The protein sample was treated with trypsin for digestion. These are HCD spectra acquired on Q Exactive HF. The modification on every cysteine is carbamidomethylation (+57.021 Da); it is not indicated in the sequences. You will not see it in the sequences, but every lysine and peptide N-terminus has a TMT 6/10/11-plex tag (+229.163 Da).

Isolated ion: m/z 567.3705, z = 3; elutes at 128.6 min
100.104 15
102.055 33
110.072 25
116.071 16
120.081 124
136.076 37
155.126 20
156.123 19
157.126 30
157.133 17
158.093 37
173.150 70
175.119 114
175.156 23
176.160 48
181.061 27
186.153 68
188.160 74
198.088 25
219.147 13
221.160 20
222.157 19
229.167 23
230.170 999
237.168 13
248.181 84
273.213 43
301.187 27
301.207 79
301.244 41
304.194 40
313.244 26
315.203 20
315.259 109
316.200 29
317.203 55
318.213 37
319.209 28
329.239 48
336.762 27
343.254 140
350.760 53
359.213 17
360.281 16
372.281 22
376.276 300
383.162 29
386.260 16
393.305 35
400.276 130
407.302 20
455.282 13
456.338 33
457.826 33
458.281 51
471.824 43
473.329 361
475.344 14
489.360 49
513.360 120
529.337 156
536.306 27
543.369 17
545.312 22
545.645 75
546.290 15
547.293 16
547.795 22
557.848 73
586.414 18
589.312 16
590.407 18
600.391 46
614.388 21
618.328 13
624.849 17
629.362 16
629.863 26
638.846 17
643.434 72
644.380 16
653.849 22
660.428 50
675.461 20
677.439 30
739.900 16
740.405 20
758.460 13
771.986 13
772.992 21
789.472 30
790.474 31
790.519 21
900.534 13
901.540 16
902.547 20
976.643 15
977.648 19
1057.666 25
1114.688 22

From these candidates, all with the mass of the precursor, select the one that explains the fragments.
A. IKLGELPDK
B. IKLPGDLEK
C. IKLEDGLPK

The answer is C. The number of matched b and y ions is 4 for A, 4 for B and 15 for C.

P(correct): 0.99
Identified fragments:
whole tag 230.170
y2 473.329
y1 376.276
b5++ 529.337
b1 343.254
a1 315.259
b6++ 557.848
y4 643.434
b2++ 350.760
internal-KLE 600.391
b4++ 471.824
imm. E 102.055
b5 1057.666
b6 1114.688
b7++ 614.388
b3++ 407.302
y3 586.414
y2++ 237.168
y5 758.460